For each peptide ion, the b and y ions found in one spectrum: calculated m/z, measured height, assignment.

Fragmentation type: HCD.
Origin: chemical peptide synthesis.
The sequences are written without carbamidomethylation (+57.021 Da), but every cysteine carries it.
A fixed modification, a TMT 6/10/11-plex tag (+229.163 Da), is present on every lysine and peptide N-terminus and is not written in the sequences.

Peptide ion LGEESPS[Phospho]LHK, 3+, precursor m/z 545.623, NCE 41
257.1710	53	y2++
313.7130	2	y3++
343.2543	16	b1
376.2757	100	y1
400.2757	16	b2
513.3347	51	y2
529.3184	46	b3
626.4187	4	y3
658.3609	49	b4
745.3929	27	b5
842.4457	1	b6

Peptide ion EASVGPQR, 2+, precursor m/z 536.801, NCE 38
175.1190	58	y1
359.2128	31	b1
400.2303	11	y3
430.2499	15	b2
457.2518	10	y4
517.2819	45	b3
556.3202	9	y5
616.3503	38	b4
643.3522	18	y6
673.3718	100	b5
714.3893	44	y7
898.4832	24	b7

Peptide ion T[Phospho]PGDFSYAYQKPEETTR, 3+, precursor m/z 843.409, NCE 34
175.1190	21	y1
276.1666	5	y2
377.2143	16	y3
411.1842	76	b1
506.2569	16	y4
545.3087	12	y7++
609.3380	9	y8++
680.2854	13	b4
690.8697	15	y9++
726.3882	9	y10++
732.3522	47	y6
807.9199	14	y11++
851.4359	15	y12++
898.9366	4	b11++
924.9701	44	y13++
982.4836	9	y14++
1010.9943	17	y15++
1011.9844	4	b13++
1059.5208	100	y16++
1089.6101	11	y7
1217.6687	7	y8
1380.7321	8	y9
1451.7692	8	y10
1701.8645	4	y12

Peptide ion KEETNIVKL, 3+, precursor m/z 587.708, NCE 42
294.2177	7	b1++
294.7177	2	y3++
358.7390	19	b2++
423.2603	28	b3++
473.7841	21	b4++
489.3598	43	y2
530.8056	100	b5++
587.3476	37	b6++
587.8477	16	y8++
588.4282	23	y3
636.8818	14	b7++
701.5123	7	y4
716.4707	3	b2
815.5552	5	y5
845.5133	3	b3
916.6029	4	y6
946.5610	2	b4
1045.6455	2	y7
1060.6039	15	b5
1173.6880	6	b6
1174.6881	5	y8
1272.7563	3	b7

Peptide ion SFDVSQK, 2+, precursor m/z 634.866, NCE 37
317.2022	18	b1
376.2757	21	y1
464.2707	14	b2
504.3343	14	y2
579.2976	100	b3
591.3663	43	y3
678.3660	29	b4
690.4348	55	y4
765.3980	18	b5
805.4617	20	y5
893.4566	13	b6
952.5301	20	y6

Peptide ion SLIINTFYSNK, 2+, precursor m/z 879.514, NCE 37
317.2022	52	b1
376.2757	28	y1
430.2863	96	b2
490.3187	22	y2
543.3704	100	b3
577.3507	38	y3
656.4544	39	b4
740.4140	32	y4
770.4974	27	b5
871.5450	23	b6
887.4824	21	y5
988.5301	20	y6
1018.6135	12	b7
1102.5730	32	y7
1181.6768	7	b8
1215.6571	26	y8
1268.7089	4	b9
1328.7412	10	y9
1382.7517	2	b10
1441.8252	4	y10

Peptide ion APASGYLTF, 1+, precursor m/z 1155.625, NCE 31
267.1339	5	y2
301.2073	100	b1
380.2180	1	y3
398.2601	11	b2
469.2972	34	b3
556.3292	37	b4
613.3507	47	b5
687.3348	1	y6
776.4140	97	b6
855.4247	40	y8
889.4981	62	b7
990.5458	30	b8

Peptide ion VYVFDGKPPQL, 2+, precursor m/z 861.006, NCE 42
132.1019	1	y1
260.1605	7	y2
329.2386	89	b1
357.2133	51	y3
454.2660	100	y4
492.3019	67	b2
591.3704	29	b3
634.3762	12	b7++
682.9026	2	b8++
738.4388	7	b4
811.5239	2	y5
853.4657	23	b5
868.5453	5	y6
910.4872	7	b6
983.5723	2	y7
1130.6407	2	y8